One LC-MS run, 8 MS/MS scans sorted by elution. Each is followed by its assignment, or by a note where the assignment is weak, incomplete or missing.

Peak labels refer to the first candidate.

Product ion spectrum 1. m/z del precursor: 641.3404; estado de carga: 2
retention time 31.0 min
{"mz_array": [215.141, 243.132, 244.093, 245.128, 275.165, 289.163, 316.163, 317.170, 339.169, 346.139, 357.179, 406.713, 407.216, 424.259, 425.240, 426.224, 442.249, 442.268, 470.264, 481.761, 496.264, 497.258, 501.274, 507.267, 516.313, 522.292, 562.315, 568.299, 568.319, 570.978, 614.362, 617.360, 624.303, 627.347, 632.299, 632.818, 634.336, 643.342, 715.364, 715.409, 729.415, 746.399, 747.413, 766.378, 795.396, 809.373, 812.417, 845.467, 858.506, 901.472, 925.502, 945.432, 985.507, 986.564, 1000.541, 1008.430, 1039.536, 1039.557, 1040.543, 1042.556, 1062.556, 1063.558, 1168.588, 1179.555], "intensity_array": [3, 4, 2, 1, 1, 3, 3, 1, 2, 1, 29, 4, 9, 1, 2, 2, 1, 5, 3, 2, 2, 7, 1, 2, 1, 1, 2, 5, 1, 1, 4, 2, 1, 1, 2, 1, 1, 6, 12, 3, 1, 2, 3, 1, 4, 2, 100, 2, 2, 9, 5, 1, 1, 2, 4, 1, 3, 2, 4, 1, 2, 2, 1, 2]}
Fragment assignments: 289.163 -> y2 | 426.224 -> y3 | 497.258 -> y4 | 568.299 -> y5 | 715.364 -> y6 | 812.417 -> y7 | 406.713 -> y7(2+) | 925.502 -> y8 | 1039.536 -> y9 | 1168.588 -> y10 | 243.132 -> b2 | 357.179 -> b3 | 470.264 -> b4 | 795.396 -> y7-NH3 | 339.169 -> b3-H2O | 215.141 -> a2 | 442.268 -> a4 | 632.818 -> prec-NH3(2+) | 244.093 -> internal EN | 245.128 -> internal PF
Best match: LENIPFAAHNR
Probability: 75%
Alternative assignments: none in contention

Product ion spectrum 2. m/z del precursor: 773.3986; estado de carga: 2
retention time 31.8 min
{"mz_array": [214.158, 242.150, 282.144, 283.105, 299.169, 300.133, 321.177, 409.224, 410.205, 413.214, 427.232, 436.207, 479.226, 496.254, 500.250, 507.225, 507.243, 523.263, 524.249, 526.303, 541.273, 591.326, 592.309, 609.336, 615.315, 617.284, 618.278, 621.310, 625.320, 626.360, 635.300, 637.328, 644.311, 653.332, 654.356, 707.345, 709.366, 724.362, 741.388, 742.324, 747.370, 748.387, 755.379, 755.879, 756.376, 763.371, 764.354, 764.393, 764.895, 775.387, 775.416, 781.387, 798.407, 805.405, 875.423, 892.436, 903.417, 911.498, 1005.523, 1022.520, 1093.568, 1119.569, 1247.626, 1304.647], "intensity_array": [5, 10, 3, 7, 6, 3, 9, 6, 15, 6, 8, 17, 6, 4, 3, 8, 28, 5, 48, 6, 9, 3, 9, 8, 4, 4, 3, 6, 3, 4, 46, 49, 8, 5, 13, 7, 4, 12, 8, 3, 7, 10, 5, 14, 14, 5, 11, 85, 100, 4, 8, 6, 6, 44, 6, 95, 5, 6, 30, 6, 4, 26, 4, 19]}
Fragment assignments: 635.300 -> y5 | 805.405 -> y7 | 892.436 -> y8 | 1005.523 -> y9 | 1119.569 -> y10 | 1247.626 -> y11 | 299.169 -> b3 | 427.232 -> b4 | 541.273 -> b5 | 654.356 -> b6 | 741.388 -> b7 | 911.498 -> b9 | 617.284 -> y5-H2O | 282.144 -> b3-NH3 | 409.224 -> b4-H2O | 410.205 -> b4-NH3 | 523.263 -> b5-H2O | 524.249 -> b5-NH3 | 637.328 -> b6-NH3 | 724.362 -> b7-NH3 | 626.360 -> a6 | 764.393 -> prec-H2O(2+) | 764.895 -> prec-NH3(2+) | 242.150 -> internal LQ | 413.214 -> internal GLQN
Best match: QGLQNISVAIETC[Carbamidomethyl]L
Probability: 40%
Alternative assignments: QGLQNIVSAIETC[Carbamidomethyl]L (15%)
The order of two neighbouring residues is in doubt.

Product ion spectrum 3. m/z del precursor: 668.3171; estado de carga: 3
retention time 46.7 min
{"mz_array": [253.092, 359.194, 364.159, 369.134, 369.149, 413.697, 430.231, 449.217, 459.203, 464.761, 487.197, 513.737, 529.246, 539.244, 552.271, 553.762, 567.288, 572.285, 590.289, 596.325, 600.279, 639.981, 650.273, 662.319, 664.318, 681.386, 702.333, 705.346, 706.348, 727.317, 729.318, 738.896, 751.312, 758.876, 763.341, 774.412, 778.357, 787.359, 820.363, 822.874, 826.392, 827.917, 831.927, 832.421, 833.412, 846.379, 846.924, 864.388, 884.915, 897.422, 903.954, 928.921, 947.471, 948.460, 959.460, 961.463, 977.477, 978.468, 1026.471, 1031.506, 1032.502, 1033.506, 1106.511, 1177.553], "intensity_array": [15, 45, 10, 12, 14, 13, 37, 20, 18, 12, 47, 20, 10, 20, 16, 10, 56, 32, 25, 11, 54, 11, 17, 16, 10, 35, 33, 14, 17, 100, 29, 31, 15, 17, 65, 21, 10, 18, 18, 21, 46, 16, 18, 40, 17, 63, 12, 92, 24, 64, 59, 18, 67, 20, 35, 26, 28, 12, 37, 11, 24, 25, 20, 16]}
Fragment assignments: 359.194 -> y3 | 430.231 -> y4 | 567.288 -> y5 | 727.317 -> y6 | 364.159 -> y6(2+) | 826.392 -> y7 | 413.697 -> y7(2+) | 897.422 -> y8 | 449.217 -> y8(2+) | 1026.471 -> y9 | 513.737 -> y9(2+) | 702.333 -> y12(2+) | 758.876 -> y13(2+) | 884.915 -> y15(2+) | 487.197 -> b4 | 600.279 -> b5 | 763.341 -> b6 | 864.388 -> b7 | 977.477 -> b8 | 1106.511 -> b9 | 553.762 -> b9(2+) | 1177.553 -> b10 | 787.359 -> b13(2+) | 822.874 -> b14(2+) | 928.921 -> b16(2+) | 846.379 -> b7-H2O | 959.460 -> b8-H2O | 778.357 -> b13-H2O(2+) | 572.285 -> a5 | 662.319 -> prec-H2O(3+) | 253.092 -> internal DH | 369.134 -> internal C[Carbamidomethyl]HA
Best match: SFDHIYTIEAVC[Carbamidomethyl]HAPDK
Probability: 99%
Alternative assignments: none in contention
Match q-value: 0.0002
Cleavage: one end was not made by the enzyme

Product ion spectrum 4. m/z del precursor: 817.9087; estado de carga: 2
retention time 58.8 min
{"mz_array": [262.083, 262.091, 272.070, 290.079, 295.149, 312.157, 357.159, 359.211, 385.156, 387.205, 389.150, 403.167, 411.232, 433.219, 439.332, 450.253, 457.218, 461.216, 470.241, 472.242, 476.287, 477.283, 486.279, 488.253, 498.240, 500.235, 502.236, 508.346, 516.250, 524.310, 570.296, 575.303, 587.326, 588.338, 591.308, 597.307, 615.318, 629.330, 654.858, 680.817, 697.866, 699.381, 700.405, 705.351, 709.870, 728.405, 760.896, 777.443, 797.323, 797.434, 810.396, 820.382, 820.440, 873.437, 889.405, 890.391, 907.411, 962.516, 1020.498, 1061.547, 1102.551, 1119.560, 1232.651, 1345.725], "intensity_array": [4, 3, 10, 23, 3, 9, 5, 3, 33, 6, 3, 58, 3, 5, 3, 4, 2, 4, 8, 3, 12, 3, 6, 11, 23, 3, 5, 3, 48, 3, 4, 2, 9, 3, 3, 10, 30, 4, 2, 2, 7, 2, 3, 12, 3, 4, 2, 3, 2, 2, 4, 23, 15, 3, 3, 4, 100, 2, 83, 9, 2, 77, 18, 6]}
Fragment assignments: no assignments
Best match: not identified

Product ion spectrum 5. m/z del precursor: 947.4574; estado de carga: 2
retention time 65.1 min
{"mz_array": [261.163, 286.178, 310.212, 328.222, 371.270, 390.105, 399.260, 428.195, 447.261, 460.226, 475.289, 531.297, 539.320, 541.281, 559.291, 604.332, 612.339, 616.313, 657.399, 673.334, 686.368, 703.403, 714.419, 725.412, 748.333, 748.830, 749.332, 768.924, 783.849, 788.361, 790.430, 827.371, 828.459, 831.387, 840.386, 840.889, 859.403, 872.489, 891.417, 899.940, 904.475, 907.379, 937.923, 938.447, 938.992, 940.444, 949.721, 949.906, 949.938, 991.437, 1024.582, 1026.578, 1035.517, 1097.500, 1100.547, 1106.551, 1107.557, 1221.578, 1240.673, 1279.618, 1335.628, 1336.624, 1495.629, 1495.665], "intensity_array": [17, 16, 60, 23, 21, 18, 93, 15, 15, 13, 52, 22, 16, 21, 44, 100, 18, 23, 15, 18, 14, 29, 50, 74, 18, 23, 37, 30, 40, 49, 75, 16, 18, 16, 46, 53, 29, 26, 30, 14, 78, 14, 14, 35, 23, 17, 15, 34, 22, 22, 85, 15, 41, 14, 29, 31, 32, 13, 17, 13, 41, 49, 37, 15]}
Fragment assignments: 475.289 -> y4 | 604.332 -> y5 | 703.403 -> y6 | 790.430 -> y7 | 904.475 -> y8 | 1035.517 -> y9 | 1106.551 -> y10 | 1221.578 -> y11 | 1335.628 -> y13 | 1495.665 -> y14 | 748.333 -> y14(2+) | 783.849 -> y15(2+) | 840.386 -> y16(2+) | 328.222 -> b3 | 399.260 -> b4 | 559.291 -> b5 | 616.313 -> b6 | 673.334 -> b7 | 788.361 -> b8 | 859.403 -> b9 | 686.368 -> y6-NH3 | 831.387 -> y16-H2O(2+) | 310.212 -> b3-H2O | 541.281 -> b5-H2O | 531.297 -> a5 | 938.447 -> prec-H2O(2+) | 286.178 -> internal TLA | 390.105 -> internal C[Carbamidomethyl]GGD | 748.830 -> y14(2+) isotope | 749.332 -> y14(2+) 2nd isotope | 840.889 -> y16(2+) isotope | 1107.557 -> y10 isotope | 1336.624 -> y13 isotope
Best match: ITLAC[Carbamidomethyl]GGDAMNSVENLTK
Probability: 75%
Alternative assignments: none in contention

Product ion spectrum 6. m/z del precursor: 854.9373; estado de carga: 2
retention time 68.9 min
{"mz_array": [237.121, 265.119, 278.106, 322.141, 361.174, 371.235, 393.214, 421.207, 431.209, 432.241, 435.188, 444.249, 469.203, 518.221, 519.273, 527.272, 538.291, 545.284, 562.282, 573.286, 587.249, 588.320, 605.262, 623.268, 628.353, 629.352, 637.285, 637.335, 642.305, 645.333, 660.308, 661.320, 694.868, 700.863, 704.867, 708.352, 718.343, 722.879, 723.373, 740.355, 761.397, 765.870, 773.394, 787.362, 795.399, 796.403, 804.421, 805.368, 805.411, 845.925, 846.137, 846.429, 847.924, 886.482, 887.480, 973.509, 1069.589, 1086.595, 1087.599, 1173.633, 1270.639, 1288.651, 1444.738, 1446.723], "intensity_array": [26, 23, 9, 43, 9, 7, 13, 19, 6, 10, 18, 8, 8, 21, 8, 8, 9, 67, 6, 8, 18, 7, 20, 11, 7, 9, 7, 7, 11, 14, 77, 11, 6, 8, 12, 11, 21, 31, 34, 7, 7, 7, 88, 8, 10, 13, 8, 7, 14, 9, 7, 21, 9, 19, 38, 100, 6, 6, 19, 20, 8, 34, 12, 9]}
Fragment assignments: 545.284 -> y5 | 660.308 -> y6 | 773.394 -> y7 | 886.482 -> y8 | 973.509 -> y9 | 1086.595 -> y10 | 1173.633 -> y11 | 1288.651 -> y12 | 1444.738 -> y14 | 722.879 -> y14(2+) | 804.421 -> y15(2+) | 265.119 -> b2 | 322.141 -> b3 | 421.207 -> b4 | 623.268 -> b6 | 1270.639 -> y12-H2O | 795.399 -> y15-H2O(2+) | 518.221 -> b5-H2O | 605.262 -> b6-H2O | 718.343 -> b7-H2O | 805.368 -> b8-H2O | 237.121 -> a2 | 393.214 -> a4 | 845.925 -> prec-H2O(2+) | 846.429 -> prec-NH3(2+) | 435.188 -> internal YGVD
Best match: TYGVDSLSILN[Deamidated]GGFHK
Probability: 99%
Alternative assignments: none in contention
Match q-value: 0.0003

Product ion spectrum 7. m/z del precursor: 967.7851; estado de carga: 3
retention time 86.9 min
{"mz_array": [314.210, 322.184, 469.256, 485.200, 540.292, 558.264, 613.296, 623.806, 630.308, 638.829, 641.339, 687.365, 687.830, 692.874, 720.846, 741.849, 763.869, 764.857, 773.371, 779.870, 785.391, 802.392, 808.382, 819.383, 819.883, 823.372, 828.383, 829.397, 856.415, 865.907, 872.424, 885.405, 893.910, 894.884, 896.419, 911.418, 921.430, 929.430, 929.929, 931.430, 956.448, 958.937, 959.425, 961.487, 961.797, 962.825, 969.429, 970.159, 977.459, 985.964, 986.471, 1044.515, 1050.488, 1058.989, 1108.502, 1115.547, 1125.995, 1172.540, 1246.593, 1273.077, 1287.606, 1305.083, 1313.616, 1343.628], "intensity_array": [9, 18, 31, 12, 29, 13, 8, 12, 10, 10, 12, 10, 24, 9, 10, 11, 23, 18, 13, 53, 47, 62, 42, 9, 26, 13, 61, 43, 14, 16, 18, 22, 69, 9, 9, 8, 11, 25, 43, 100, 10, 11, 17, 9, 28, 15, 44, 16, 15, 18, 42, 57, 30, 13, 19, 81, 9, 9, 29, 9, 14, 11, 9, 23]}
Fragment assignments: no assignments
Best match: unknown

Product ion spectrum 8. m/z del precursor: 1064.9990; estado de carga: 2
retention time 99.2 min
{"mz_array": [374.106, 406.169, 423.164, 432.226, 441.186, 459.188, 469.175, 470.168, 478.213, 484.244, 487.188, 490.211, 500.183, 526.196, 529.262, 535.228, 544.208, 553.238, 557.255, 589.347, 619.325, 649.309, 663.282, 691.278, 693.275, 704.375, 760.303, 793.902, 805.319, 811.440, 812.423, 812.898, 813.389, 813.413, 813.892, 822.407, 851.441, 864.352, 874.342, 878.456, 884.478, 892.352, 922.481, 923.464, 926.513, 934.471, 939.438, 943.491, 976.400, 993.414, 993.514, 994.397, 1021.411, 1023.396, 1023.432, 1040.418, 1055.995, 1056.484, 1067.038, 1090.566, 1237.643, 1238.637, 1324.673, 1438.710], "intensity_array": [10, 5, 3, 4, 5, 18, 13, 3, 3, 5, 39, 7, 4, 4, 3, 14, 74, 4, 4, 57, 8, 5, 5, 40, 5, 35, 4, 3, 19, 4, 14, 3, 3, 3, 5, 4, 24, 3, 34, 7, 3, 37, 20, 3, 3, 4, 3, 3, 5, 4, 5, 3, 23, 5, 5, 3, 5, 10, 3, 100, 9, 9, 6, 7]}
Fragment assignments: 589.347 -> y5 | 704.375 -> y6 | 851.441 -> y7 | 922.481 -> y8 | 993.514 -> y9 | 1090.566 -> y10 | 1237.643 -> y11 | 619.325 -> y11(2+) | 1324.673 -> y12 | 1438.710 -> y13 | 878.456 -> y16(2+) | 374.106 -> b3 | 487.188 -> b4 | 544.208 -> b5 | 691.278 -> b6 | 805.319 -> b7 | 892.352 -> b8 | 812.898 -> y15-H2O(2+) | 813.389 -> y15-NH3(2+) | 469.175 -> b4-H2O | 526.196 -> b5-H2O | 874.342 -> b8-H2O | 1021.411 -> b9-H2O | 663.282 -> a6 | 864.352 -> a8 | 1055.995 -> prec-H2O(2+) | 1056.484 -> prec-NH3(2+) | 432.226 -> internal IGFN | 813.892 -> y15-NH3(2+) isotope | 1238.637 -> y11 isotope
Best match: C[Pyro-carbamidomethyl]ETIGFNSFPAAFDPFVAR
Probability: 70%
Alternative assignments: none in contention

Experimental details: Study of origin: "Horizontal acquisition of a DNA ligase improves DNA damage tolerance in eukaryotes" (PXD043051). The sample was taken from Adineta vaga. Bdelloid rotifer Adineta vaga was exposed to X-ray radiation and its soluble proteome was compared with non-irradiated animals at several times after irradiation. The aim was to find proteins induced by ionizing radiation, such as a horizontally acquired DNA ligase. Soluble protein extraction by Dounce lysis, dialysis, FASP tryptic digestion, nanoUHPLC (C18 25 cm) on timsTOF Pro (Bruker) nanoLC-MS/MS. Sample details: material: whole animal soluble protein extract. Protease: trypsin. Analysis was carried out on timsTOF Pro.